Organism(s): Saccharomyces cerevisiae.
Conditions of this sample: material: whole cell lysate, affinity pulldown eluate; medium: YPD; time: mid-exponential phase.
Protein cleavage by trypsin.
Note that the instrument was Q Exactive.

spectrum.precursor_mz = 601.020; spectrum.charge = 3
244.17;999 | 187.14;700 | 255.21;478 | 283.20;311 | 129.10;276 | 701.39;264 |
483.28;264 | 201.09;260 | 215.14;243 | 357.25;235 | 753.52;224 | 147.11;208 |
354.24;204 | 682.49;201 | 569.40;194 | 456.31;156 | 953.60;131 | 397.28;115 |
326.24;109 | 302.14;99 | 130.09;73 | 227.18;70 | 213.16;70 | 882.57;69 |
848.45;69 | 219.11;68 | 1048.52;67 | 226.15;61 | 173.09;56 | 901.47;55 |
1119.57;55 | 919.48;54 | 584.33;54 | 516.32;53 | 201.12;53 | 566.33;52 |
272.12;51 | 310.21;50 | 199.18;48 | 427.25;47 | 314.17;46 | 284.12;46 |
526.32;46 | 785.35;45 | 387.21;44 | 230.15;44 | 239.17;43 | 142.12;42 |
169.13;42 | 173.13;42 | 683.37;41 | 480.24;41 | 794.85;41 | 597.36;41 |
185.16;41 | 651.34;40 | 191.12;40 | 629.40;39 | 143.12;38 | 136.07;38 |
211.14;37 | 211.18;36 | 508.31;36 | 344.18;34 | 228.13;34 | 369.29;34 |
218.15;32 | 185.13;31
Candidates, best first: {"TKTGIEAFAEALLVIPK": "confident, 99%"}
Chemical formula: C84H141N19O24 | Monoisotopic mass: 1800.0397 Da | Protein's organism: Saccharomyces cerevisiae | Stretches of unproven order: T1-K2, T3-A7
Explained peaks: 147.11 y1; 244.17 y2; 357.25 y3; 456.31 y4; 569.40 y5; 682.49 y6; 753.52 y7; 882.57 y8; 953.60 y9; 230.15 b2; 701.39 b7; 848.45 b8; 919.48 b9; 1048.52 b10; 1119.57 b11; 129.10 y1-H2O; 130.09 y1-NH3; 226.15 y2-H2O; 314.17 b3-NH3; 683.37 b7-H2O; 901.47 b9-H2O; 173.09 internal EA-CO; 185.13 internal AL; 185.16 internal LV-CO; 191.12 internal AF-CO; 199.18 internal LL-CO; 201.09 internal EA; 211.14 internal IP; 213.16 internal LV; 219.11 internal AF; 227.18 internal LL; 272.12 internal AEA; 310.21 internal VIP; 326.24 internal LLV; 397.28 internal ALLV; 427.25 internal EALL